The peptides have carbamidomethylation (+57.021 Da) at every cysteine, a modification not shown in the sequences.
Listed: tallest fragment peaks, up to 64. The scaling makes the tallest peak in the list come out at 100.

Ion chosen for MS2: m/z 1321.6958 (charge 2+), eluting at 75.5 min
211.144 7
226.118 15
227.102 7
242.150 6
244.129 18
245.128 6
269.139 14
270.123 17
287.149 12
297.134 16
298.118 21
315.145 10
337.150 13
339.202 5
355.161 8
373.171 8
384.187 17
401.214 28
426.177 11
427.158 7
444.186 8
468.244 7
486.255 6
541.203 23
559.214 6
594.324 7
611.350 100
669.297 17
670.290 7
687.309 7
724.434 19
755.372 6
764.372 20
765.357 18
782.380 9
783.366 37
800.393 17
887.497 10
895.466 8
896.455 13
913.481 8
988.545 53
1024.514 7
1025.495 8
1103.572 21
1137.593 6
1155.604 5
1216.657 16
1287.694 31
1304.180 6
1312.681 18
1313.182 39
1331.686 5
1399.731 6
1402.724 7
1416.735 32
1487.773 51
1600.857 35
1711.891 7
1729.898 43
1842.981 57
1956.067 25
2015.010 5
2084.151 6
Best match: QWEDKIIELAEALDTYIPLPER
Chance of being right: 99%
Modified residues: none
Molecular formula: C121H188N28O38
Matched intensity: 85%
Backbone bonds with an ion: 17 of 21
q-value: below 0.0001
Protein match: Elongation factor Tu (tuf, B6ENS0)
Position in protein: 184-205
Explained peaks:
211.144: int. IP
227.102: int. PE
244.129: int. DK
287.149: a2
297.134: b2-H2O
298.118: b2-NH3
315.145: b2
355.161: int. EDK-H2O
373.171: int. EDK
384.187: y3-NH3
401.214: y3
426.177: b3-H2O
427.158: b3-NH3
444.186: b3
486.255: int. EDKI
541.203: b4-H2O
559.214: b4
594.324: y5-NH3
611.350: y5
669.297: b5-H2O
687.309: b5
724.434: y6
782.380: b6-H2O
783.366: b6-NH3
800.393: b6
887.497: y7
895.466: b7-H2O
896.455: b7-NH3
913.481: b7
988.545: y8
1024.514: b8-H2O
1025.495: b8-NH3
1103.572: y9
1137.593: b9-H2O
1155.604: b9
1216.657: y10
1287.694: y11
1312.681: prec-H2O++
1313.182: prec-NH3++
1416.735: y12
1487.773: y13
1600.857: y14
1711.891: y15-H2O
1729.898: y15
1842.981: y16
1956.067: y17
2015.010: b17-NH3
2084.151: y18

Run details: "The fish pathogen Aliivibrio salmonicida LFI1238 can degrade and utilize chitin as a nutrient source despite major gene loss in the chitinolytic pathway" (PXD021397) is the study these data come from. Sample: Aliivibrio salmonicida LFI1238. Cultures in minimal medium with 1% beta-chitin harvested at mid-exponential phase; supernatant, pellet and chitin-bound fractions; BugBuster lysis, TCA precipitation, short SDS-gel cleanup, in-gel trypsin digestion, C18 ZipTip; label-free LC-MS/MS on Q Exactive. Experimental condition: strain: LFI1238; medium: minimal medium with 1% beta-chitin as sole carbon source; time: mid-exponential phase. Digestion enzyme: trypsin. Spectra were acquired by HCD fragmentation; the instrument was Q Exactive.